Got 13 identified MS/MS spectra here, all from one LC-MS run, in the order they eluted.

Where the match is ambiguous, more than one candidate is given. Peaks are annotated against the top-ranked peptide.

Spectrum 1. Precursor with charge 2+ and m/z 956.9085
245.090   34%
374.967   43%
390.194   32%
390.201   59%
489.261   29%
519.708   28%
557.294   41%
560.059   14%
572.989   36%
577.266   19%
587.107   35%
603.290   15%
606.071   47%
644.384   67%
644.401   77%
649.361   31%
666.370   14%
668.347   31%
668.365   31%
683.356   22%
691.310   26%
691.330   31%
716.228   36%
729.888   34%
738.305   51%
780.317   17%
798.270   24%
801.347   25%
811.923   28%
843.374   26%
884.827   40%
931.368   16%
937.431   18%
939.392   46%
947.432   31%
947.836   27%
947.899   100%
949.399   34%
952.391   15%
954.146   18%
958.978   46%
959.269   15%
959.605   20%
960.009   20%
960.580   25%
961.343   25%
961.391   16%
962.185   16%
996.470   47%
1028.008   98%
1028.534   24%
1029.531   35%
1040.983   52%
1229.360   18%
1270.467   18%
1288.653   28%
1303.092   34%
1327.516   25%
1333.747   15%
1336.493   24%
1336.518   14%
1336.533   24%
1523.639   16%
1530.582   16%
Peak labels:
mz,ion
390.201,y3 +NEK
489.261,y4 +V
1336.533,y11
1530.582,y13 +GH
577.266,b6
691.310,b7 +N
961.391,y8-NH3
947.899,p-H2O²⁺
Top candidate: (-17.03)-QTGLGHNDEC(+57.02)NTNVNEK (0.90)

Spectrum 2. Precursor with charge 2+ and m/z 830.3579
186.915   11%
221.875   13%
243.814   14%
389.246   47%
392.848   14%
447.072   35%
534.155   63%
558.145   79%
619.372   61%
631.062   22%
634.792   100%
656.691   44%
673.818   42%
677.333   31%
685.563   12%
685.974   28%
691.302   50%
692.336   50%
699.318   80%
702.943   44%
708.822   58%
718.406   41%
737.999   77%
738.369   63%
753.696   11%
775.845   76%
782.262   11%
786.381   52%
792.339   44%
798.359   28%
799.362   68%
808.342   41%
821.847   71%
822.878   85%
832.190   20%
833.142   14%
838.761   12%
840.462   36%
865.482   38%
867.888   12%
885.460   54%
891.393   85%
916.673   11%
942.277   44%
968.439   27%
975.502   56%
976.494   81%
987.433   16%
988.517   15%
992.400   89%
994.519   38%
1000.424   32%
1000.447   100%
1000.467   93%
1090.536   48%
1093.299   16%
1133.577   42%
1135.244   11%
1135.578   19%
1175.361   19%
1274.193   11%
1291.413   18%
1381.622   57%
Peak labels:
mz,ion
389.246,y3 +NKK
718.406,y6 +TVE
865.482,y7 +F
994.519,y8 +E
699.318,y11²⁺ +QDC(+57.02)
976.494,y8-H2O
821.847,p-NH3²⁺
Top candidate: DM(+15.99)QDC(+57.02)EFTVENKK (0.90)

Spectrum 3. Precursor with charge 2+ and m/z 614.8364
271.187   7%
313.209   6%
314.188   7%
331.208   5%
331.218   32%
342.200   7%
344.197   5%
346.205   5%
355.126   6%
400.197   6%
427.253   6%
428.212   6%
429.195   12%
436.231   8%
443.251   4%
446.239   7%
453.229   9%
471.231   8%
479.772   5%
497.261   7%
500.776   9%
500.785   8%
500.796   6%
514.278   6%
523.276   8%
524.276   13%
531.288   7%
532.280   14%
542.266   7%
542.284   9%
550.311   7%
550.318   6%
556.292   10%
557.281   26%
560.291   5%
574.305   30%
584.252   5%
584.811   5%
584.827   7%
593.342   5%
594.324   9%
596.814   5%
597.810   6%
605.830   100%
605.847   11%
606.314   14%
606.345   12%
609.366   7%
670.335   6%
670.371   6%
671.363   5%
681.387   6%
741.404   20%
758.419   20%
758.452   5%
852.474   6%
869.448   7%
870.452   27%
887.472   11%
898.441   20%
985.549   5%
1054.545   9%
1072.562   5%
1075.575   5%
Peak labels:
mz,ion
331.218,y2 +RR
446.239,y3 +D
574.305,y5 +GA
344.197,y6²⁺ +I
758.419,y7 +A
887.472,y8 +E
500.785,y9²⁺ +L
550.318,y10²⁺ +V
342.200,b3 +EVL
542.284,b5 +EA
898.441,b9
1054.545,b10 +R
313.209,y2-H2O
314.188,y2-NH3
556.292,y5-H2O
557.281,y5-NH3
670.371,y6-NH3
741.404,y7-NH3
869.448,y8-H2O
870.452,y8-NH3
453.229,b4-H2O
524.276,b5-H2O
605.830,p-H2O²⁺
606.314,p-NH3²⁺
427.253,internal-LEAI
Top candidate: EVLEAIGADRR (0.99)

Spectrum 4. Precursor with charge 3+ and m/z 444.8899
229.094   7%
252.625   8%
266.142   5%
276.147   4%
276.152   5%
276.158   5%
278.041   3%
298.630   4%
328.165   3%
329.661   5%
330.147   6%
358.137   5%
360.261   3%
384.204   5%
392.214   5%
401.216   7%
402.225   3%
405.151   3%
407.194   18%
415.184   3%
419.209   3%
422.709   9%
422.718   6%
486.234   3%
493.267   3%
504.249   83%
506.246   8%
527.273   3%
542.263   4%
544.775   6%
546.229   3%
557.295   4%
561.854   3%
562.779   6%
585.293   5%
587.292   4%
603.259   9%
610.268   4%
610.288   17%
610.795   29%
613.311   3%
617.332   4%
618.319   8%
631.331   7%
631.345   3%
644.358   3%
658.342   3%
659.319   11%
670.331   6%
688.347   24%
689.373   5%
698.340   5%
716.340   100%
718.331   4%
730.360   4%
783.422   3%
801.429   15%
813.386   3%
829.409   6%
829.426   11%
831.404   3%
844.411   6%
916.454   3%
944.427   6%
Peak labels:
mz,ion
276.158,y2 +EK
407.194,y3 +M
504.249,y4 +P
252.625,y4²⁺
617.332,y5 +I
544.775,y9²⁺
610.288,y10²⁺ +M
659.319,b5
716.340,b6 +G
829.426,b7 +I
486.234,y4-H2O
384.204,b3-NH3
698.340,b6-H2O
688.347,a6
801.429,a7
Top candidate: LMREEGIPMEK (0.99)

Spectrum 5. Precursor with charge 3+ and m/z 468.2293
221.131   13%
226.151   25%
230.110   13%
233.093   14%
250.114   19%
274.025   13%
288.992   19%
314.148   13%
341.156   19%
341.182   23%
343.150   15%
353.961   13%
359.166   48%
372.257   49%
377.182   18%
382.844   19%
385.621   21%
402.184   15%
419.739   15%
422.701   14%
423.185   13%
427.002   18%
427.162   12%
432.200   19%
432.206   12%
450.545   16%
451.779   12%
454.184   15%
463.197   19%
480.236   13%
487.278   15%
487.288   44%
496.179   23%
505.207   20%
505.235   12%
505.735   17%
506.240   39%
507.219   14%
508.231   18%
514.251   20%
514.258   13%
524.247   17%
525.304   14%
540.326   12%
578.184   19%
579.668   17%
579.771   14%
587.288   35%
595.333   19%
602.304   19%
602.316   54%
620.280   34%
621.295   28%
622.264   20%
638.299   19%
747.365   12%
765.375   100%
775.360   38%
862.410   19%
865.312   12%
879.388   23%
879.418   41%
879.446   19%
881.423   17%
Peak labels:
mz,ion
372.257,y3 +PKK
487.288,y4 +D
602.316,y5 +D
765.375,y6 +Y
879.418,y7 +N
587.288,y9²⁺ +FF
230.110,b2 +QT
377.182,b3 +F
524.247,b4 +F
638.299,b5 +N
747.365,y6-H2O
862.410,y7-NH3
505.235,y8-NH3²⁺
359.166,b3-H2O
506.240,b4-H2O
507.219,b4-NH3
620.280,b5-H2O
341.182,internal-DPK
Top candidate: QTFFNYDDPKK (0.99)

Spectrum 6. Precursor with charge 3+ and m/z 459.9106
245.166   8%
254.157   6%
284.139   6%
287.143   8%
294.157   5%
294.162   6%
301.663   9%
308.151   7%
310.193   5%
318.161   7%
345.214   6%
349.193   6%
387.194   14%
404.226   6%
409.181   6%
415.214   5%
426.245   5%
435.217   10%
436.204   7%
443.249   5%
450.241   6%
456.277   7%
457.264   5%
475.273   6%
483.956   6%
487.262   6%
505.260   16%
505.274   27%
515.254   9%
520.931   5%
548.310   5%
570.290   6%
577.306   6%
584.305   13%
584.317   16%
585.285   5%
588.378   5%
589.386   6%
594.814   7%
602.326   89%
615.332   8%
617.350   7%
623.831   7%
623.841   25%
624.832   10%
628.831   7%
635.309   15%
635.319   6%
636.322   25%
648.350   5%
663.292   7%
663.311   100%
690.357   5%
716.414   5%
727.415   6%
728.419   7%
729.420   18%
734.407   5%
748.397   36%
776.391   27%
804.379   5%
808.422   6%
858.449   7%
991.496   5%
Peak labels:
mz,ion
404.226,y3 +QTR
505.274,y4 +T
602.326,y5 +P
623.841,y10²⁺
435.217,b3 +MFR
663.311,b5 +PM
776.391,b6 +L
487.262,y4-H2O
584.317,y5-H2O
415.214,y7-NH3²⁺
615.332,y10-NH3²⁺
635.319,a5
748.397,a6
Top candidate: MFRPMLPTQTR (0.99)

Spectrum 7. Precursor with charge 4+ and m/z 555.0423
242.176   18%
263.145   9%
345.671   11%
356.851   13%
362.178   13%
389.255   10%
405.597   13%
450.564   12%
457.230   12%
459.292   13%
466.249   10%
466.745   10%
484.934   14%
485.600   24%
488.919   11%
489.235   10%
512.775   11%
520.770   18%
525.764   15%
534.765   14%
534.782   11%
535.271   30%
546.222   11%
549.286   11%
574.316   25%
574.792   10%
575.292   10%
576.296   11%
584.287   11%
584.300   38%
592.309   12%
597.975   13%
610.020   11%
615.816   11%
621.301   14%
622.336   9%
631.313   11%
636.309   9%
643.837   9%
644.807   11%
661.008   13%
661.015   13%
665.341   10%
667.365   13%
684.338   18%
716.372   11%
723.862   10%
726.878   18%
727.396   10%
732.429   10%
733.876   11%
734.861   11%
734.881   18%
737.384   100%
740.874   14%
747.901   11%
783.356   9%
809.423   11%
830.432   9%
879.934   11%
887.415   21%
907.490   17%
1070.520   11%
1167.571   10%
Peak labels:
mz,ion
459.292,y4
574.316,y5 +D
737.384,y6 +Y
907.490,y8 +GL
643.837,y11²⁺ +HLE
345.671,b6²⁺
466.249,b8²⁺ +QL
534.765,b9²⁺ +H
356.851,b9³⁺
684.338,b12²⁺ +LEG
740.874,b13²⁺ +L
879.934,b15²⁺ +YD
535.271,b5-H2O
457.230,b8-H2O²⁺
525.764,b9-H2O²⁺
Top candidate: THTNVHQLHLEGLYDAQLK (0.90)

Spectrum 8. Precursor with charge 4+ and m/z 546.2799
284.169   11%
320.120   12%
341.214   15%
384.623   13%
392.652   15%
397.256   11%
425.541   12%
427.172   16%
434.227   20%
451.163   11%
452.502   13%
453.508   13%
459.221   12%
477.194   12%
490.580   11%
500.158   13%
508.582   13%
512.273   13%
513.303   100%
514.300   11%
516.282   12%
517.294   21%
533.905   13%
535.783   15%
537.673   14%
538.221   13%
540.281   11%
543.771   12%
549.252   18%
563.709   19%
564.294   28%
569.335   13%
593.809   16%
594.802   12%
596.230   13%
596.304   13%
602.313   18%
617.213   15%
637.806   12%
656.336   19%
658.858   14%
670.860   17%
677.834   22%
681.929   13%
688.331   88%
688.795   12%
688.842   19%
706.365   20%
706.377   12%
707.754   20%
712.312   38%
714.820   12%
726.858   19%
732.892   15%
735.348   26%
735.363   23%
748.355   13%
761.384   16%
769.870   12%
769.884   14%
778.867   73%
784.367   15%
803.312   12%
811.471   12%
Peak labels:
mz,ion
284.169,y2 +HK
397.256,y3 +I
569.335,y5 +AT
811.471,y7 +LE
596.304,y10²⁺ +QDH
677.834,y11²⁺ +Y
735.348,y12²⁺ +D
490.580,y12³⁺
778.867,y13²⁺ +S
513.303,b5
769.870,y13-H2O²⁺
Top candidate: KAEIALSDYQDHLEATIHK (0.99)

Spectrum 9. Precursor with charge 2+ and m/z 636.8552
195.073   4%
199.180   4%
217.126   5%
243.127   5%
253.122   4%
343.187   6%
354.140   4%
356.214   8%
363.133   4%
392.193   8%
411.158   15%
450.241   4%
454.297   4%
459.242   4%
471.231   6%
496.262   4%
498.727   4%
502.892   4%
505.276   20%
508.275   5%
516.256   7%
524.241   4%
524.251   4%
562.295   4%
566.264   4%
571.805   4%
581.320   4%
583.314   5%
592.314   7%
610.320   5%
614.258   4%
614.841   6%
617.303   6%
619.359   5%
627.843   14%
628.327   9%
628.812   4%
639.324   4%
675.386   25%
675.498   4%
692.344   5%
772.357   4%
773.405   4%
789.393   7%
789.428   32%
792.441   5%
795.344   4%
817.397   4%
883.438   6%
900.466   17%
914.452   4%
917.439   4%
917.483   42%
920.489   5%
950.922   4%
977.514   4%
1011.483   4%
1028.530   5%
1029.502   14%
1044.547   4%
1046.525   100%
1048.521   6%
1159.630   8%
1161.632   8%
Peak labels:
mz,ion
392.193,y3 +NMK
505.276,y4 +I
675.386,y6 +GL
789.428,y7 +N
917.483,y8 +Q
459.242,y8²⁺
1046.525,y9 +E
1159.630,y10 +I
356.214,b3 +LIE
900.466,y8-NH3
1028.530,y9-H2O
1029.502,y9-NH3
571.805,y10-NH3²⁺
199.180,a2
627.843,p-H2O²⁺
628.327,p-NH3²⁺
Top candidate: LIEQNGLINMK (0.99)

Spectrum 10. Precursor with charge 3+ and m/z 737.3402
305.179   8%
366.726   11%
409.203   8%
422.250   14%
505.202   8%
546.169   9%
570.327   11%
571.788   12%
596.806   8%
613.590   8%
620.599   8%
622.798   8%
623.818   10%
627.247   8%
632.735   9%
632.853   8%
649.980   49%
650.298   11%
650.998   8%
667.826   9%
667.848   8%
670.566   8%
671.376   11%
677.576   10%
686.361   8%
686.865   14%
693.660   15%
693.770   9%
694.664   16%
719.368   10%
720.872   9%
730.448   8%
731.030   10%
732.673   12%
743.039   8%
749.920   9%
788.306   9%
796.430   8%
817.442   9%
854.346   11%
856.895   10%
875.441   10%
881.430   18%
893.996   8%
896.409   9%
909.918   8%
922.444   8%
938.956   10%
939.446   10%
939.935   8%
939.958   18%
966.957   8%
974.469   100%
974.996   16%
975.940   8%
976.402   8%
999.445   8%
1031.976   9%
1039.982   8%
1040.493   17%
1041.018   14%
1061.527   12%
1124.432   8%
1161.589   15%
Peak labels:
mz,ion
730.448,y6
881.430,y15²⁺
938.956,y16²⁺ +D
974.469,y17²⁺ +A
649.980,y17³⁺
1039.982,y18²⁺ +M
693.660,y18³⁺
546.169,b5-NH3
1040.493,y18²⁺ 13C
Top candidate: MMADNADKMDEDLKNDLIK (0.90)

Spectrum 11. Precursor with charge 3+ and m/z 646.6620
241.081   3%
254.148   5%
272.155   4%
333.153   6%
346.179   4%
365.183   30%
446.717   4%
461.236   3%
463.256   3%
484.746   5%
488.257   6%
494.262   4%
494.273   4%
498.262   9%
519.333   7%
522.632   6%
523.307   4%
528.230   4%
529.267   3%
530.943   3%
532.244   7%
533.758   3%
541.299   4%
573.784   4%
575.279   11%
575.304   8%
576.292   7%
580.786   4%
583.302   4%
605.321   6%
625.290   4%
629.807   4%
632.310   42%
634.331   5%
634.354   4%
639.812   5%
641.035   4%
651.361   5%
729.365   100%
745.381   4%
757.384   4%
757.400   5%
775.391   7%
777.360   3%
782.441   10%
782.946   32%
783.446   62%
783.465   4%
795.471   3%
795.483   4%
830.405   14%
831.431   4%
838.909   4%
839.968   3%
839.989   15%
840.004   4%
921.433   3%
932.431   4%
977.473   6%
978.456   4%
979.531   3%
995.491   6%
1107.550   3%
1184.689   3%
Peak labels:
mz,ion
461.236,y4
632.310,y7 +GGG
729.365,y8 +P
365.183,y8²⁺
830.405,y9 +T
333.153,b3 +FGQ
575.279,b5 +IE
775.391,b7 +TV
995.491,b9 +YG
573.784,y12-NH3²⁺
757.384,b7-H2O
921.433,b8-NH3
977.473,b9-H2O
978.456,b9-NH3
Top candidate: FGQIETVYGITPGGGGTQR (0.90)

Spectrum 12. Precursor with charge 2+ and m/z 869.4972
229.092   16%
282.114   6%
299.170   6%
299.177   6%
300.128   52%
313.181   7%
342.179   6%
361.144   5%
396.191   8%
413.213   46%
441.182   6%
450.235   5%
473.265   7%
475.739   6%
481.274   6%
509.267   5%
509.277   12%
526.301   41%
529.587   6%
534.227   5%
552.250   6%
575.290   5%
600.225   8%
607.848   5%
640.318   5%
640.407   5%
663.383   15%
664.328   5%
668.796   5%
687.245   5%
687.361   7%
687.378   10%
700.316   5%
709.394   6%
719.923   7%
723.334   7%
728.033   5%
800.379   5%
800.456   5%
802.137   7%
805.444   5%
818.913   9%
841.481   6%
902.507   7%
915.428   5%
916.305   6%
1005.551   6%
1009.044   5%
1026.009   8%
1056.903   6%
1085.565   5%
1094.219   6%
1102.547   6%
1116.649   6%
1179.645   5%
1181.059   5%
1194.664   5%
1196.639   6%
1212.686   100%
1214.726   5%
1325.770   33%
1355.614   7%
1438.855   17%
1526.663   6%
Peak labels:
mz,ion
687.361,y6
800.456,y7 +L
1212.686,y11
1325.770,y12 +L
663.383,y12²⁺
1438.855,y13 +I
719.923,y13²⁺
229.092,b2 +NN
300.128,b3 +A
413.213,b4 +I
526.301,b5 +L
1194.664,y11-H2O
282.114,b3-H2O
396.191,b4-NH3
509.267,b5-NH3
299.170,internal-NAI
Top candidate: NNAILPTLTLINSPEK (0.90)

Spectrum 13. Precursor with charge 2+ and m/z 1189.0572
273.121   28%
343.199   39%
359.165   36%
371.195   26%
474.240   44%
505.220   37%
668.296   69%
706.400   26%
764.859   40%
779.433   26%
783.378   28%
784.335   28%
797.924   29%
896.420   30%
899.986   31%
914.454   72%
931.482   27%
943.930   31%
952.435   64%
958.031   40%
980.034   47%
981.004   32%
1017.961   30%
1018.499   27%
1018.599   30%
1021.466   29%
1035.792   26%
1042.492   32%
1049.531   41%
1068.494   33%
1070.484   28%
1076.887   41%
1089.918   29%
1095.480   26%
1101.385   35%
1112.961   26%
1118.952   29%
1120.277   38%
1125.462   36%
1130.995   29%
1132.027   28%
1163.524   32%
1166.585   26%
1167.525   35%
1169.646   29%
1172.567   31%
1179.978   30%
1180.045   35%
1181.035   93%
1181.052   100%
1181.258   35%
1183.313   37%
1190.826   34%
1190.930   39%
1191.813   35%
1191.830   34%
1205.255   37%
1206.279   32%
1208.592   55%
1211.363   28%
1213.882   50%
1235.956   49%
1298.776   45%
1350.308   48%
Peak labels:
mz,ion
505.220,y4
668.296,y5 +Y
1042.492,y8 +FLN
952.435,y16²⁺
1017.961,y17²⁺ +M
1068.494,y18²⁺ +T
343.199,b3 +QLT
474.240,b4 +M
931.482,b8
1018.499,b9 +S
764.859,y13-NH3²⁺
943.930,y16-NH3²⁺
914.454,b8-NH3
1180.045,p-H2O²⁺
Top candidate: QLTMPFNVSSTEFLNYENDK (0.90)

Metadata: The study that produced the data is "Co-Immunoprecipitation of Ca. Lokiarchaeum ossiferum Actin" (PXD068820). The specimen is from Candidatus Lokiarchaeum ossiferum. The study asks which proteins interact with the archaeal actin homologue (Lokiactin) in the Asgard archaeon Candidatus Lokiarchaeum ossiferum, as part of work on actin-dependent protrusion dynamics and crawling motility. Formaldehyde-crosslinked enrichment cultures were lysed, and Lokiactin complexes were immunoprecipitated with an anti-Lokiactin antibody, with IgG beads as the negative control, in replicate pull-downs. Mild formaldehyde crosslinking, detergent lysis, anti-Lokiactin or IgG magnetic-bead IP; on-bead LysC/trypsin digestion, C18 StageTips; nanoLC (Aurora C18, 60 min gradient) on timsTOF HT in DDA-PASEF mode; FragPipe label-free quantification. The sample: material: formaldehyde-crosslinked cell lysate; treatment: anti-Lokiactin antibody pull-down; extract: immunoprecipitation, on-bead digest. The protease used was trypsin. Acquired on timsTOF HT.